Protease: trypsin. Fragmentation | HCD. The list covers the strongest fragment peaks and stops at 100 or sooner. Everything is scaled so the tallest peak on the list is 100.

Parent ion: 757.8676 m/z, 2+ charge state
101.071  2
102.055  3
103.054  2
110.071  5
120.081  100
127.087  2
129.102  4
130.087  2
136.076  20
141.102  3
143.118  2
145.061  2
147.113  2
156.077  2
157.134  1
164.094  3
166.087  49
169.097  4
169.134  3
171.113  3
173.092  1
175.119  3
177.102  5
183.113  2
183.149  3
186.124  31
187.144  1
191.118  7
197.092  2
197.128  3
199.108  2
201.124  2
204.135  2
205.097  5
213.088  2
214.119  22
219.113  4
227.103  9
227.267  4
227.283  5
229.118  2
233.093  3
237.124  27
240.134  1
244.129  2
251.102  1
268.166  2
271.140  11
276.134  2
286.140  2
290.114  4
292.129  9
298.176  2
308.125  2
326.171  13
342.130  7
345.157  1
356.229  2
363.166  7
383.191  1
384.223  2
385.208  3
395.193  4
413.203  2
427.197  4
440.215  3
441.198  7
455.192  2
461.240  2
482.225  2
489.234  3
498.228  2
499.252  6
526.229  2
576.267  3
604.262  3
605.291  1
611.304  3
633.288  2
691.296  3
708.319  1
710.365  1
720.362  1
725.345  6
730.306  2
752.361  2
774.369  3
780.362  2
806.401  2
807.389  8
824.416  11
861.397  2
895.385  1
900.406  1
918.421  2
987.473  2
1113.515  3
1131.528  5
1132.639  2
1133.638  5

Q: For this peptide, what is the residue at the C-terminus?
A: That is phenylalanine (F).

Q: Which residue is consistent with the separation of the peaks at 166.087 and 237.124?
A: The gap amounts to 71.037; the matching residue is alanine (A) at residue mass 71.037.

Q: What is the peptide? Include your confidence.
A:
* NVGIDPEVYSGFAF (good, 90%)

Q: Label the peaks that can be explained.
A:
| m/z | ion |
|---|---|
| 102.055 | Imm-E |
| 120.081 | Imm-F |
| 136.076 | Imm-Y |
| 143.118 | GI-CO internal |
| 145.061 | SG internal |
| 166.087 | y1 |
| 171.113 | GI internal |
| 177.102 | GF-CO internal |
| 186.124 | a2 |
| 197.092 | b2-NH3 |
| 199.108 | PE-CO internal |
| 201.124 | ID-CO internal |
| 205.097 | GF internal |
| 213.088 | DP internal |
| 214.119 | b2 |
| 219.113 | y2-H2O |
| 227.103 | PE internal |
| 229.118 | ID internal |
| 233.093 | YS-H2O internal |
| 237.124 | y2 |
| 251.102 | YS internal |
| 271.140 | b3 |
| 276.134 | GFA internal |
| 286.140 | GID internal |
| 290.114 | YSG-H2O internal |
| 292.129 | SGF internal |
| 308.125 | YSG internal |
| 326.171 | IDP internal |
| 342.130 | DPE internal |
| 356.229 | a4 |
| 363.166 | SGFA internal |
| 383.191 | GIDP internal |
| 384.223 | b4 |
| 385.208 | VGID internal |
| 441.198 | DPEV internal |
| 455.192 | YSGF internal |
| 482.225 | b5-NH3 |
| 489.234 | PEVY internal |
| 499.252 | b5 |
| 576.267 | PEVYS internal |
| 633.288 | PEVYSG internal |
| 708.319 | b7-NH3 |
| 725.345 | b7 |
| 806.401 | b8-H2O |
| 807.389 | b8-NH3 |
| 824.416 | b8 |
| 987.473 | b9 |
| 1113.515 | b11-H2O |
| 1131.528 | b11 |

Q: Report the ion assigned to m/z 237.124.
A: You are looking at y2 at m/z 237.124, which corresponds to the last 2 residues (AF), charge 1+.